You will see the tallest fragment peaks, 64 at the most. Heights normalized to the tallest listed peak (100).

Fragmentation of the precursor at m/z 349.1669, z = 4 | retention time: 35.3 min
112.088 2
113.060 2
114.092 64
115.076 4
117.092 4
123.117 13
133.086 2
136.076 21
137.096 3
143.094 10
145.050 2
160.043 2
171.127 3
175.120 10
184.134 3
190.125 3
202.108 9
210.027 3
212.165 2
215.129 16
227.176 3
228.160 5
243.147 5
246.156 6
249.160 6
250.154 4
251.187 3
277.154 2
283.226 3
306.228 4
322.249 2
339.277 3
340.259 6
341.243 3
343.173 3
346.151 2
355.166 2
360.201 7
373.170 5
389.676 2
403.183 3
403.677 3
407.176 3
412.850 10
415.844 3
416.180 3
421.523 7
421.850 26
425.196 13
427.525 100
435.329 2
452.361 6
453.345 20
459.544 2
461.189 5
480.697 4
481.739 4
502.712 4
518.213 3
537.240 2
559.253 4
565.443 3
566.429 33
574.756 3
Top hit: IYLYTLNDNAR + a calcium ion in place of two protons (+37.947 Da) (site open) (40%)
Peak identities:
112.088 2 immonium R-NH3
113.060 2 unassigned
114.092 64 unassigned
115.076 4 unassigned
117.092 4 unassigned
123.117 13 unassigned
133.086 2 unassigned
136.076 21 immonium Y
137.096 3 unassigned
143.094 10 unassigned
145.050 2 unassigned
160.043 2 unassigned
171.127 3 unassigned
175.120 10 y1
184.134 3 unassigned
190.125 3 unassigned
202.108 9 unassigned
210.027 3 unassigned
212.165 2 unassigned
215.129 16 unassigned
227.176 3 unassigned
228.160 5 unassigned
243.147 5 unassigned
246.156 6 y2
249.160 6 a2
250.154 4 unassigned
251.187 3 unassigned
277.154 2 b2
283.226 3 unassigned
306.228 4 unassigned
322.249 2 unassigned
339.277 3 unassigned
340.259 6 unassigned
341.243 3 unassigned
343.173 3 y3-NH3
346.151 2 unassigned
355.166 2 unassigned
360.201 7 y3
373.170 5 unassigned
389.676 2 unassigned
403.183 3 unassigned
403.677 3 unassigned
407.176 3 unassigned
412.850 10 unassigned
415.844 3 unassigned
416.180 3 unassigned
421.523 7 unassigned
421.850 26 unassigned
425.196 13 unassigned
427.525 100 unassigned
435.329 2 unassigned
452.361 6 unassigned
453.345 20 unassigned
459.544 2 unassigned
461.189 5 unassigned
480.697 4 unassigned
481.739 4 unassigned
502.712 4 y8++
518.213 3 unassigned
537.240 2 unassigned
559.253 4 y9++
565.443 3 unassigned
566.429 33 unassigned
574.756 3 unassigned

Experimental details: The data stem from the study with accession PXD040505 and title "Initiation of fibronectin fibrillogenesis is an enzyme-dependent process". Source organism: Homo sapiens. Protein digestion was performed with trypsin. Fragmentation | HCD.